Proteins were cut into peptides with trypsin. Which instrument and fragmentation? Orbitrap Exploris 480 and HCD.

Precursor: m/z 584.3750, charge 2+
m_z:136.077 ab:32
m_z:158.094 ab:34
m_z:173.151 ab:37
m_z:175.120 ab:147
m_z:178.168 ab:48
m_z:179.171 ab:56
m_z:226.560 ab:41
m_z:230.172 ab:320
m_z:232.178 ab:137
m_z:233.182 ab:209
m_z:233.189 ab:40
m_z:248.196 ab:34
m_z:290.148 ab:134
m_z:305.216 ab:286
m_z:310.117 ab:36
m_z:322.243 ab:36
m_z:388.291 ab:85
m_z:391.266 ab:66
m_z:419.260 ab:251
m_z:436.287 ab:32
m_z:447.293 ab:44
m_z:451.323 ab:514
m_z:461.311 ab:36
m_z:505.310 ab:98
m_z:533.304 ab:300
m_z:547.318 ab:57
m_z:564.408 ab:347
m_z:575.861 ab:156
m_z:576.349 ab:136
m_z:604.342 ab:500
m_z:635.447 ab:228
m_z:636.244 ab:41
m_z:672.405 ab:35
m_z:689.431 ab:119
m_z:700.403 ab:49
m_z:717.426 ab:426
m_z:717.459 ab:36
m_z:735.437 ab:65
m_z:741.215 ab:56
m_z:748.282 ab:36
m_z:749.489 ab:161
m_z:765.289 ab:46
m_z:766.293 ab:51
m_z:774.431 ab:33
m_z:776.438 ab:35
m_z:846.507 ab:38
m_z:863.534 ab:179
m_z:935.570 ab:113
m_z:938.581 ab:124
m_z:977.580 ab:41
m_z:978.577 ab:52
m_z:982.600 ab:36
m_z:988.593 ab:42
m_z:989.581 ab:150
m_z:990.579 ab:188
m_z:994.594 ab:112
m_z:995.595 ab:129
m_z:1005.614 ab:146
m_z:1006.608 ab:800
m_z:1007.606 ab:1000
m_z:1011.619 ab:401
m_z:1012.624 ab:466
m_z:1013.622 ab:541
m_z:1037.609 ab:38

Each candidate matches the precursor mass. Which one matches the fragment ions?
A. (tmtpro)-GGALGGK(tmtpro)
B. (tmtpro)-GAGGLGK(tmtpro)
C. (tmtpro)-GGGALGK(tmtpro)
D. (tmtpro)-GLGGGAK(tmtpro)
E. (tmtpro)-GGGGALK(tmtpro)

It's E: (tmtpro)-GGGGALK(tmtpro).

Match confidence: 85%
Ion assignments:
mz,ion
305.22,intact tag
391.27,a2+
419.26,b2+
451.32,y1+
505.31,a4+
533.30,b4+
564.41,y2+
575.86,parent-NH3++
576.35,a5+
604.34,b5+
635.45,y3+
689.43,a6+
717.43,b6+
749.49,y5+